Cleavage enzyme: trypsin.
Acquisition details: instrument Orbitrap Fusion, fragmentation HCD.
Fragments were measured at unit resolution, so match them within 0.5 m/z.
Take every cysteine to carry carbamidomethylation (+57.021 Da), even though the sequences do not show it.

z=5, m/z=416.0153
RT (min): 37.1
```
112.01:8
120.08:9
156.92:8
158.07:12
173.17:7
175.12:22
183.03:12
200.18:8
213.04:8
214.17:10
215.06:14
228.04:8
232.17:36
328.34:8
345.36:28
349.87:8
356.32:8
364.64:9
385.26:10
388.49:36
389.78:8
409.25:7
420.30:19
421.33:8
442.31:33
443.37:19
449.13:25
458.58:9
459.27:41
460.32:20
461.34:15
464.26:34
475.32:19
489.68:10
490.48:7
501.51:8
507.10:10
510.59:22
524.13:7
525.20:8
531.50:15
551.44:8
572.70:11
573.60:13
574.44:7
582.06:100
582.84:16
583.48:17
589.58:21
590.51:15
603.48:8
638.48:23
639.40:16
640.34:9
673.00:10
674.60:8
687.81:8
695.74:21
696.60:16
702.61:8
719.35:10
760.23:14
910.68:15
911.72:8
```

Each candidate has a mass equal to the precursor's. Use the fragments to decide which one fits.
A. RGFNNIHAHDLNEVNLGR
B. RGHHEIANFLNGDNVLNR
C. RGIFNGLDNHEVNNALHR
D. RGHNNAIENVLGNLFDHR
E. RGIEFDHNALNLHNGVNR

Candidate A.

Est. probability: 99%
Peak assignments: 175.12: y1 +R, 232.17: y2 +G, 345.36: y3 +L, 173.17: y3++, 459.27: y4 +N, 389.78: y10+++, 687.81: y12++ +HA, 214.17: b2 +RG, 475.32: b4 +FN, 702.61: b6 +NI, 910.68: b8 +HA, 582.06: b10++ +HD, 388.49: b10+++, 638.48: b11++ +L, 695.74: b12++ +N, 464.26: b12+++, 760.23: b13++ +E, 328.34: y3-NH3, 442.31: y4-NH3, 120.08: immonium F, 911.72: b8 isotope